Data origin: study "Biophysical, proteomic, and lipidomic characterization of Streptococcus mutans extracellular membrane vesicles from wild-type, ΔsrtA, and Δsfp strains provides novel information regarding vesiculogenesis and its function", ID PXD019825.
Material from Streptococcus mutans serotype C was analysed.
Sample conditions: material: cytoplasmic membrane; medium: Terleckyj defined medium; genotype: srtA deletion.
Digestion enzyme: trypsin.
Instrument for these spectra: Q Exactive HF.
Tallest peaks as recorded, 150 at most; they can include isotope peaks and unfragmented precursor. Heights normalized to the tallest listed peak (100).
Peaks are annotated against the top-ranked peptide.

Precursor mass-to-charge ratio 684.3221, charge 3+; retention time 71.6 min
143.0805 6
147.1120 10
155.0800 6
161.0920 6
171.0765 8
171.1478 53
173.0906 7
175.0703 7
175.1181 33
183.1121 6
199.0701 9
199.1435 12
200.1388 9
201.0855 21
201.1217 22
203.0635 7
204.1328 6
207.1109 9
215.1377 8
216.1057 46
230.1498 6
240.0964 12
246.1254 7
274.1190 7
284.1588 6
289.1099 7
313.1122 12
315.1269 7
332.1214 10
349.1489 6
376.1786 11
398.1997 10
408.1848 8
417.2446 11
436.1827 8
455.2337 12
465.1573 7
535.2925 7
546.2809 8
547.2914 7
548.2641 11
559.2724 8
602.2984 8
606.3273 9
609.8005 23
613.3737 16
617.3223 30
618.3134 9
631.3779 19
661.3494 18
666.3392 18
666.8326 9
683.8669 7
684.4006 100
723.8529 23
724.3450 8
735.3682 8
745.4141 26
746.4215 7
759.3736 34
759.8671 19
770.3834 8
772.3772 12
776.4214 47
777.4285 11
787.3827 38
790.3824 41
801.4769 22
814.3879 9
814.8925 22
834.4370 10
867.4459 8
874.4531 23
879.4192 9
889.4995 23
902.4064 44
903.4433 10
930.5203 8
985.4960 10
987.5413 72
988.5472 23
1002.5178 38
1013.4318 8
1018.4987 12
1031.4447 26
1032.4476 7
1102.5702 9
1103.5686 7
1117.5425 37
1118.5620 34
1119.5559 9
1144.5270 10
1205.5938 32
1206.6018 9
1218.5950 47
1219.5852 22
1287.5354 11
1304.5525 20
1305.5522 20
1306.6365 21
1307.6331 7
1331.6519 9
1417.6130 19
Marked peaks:
- y1 +K, 147.1120
- y2 +G, 204.1328
- y4 +HN, 455.2337
- y5 +F, 602.2984
- y8 +GGA, 787.3827
- y9 +N[+0.9840], 902.4064
- y10 +E, 1031.4447
- y11 +L, 1144.5270
- y12 +C[+57.0215], 1304.5525
- b2 +VV, 199.1435
- y10-H2O, 1013.4318
- y12-NH3, 1287.5354
- b9-H2O, 1002.5178
- a2, 171.1478
- y10 iso1, 1032.4476
- y12 iso1, 1305.5522
Proposed sequence: VVSSNFLC[+57.0215]LEN[+0.9840]GGAFHNGK (firm)
Mods: carbamidomethylation on C8 and deamidation on N11
Calculated mass: 2049.9578 Da
Mass error: -6.5 ppm
Intensity explained: 19%
Backbone bonds with an ion: 10 of 18
Measured neutral mass: 2049.944 Da
Residues the ladder does not order: S3-L7, G12-A14, H16-N17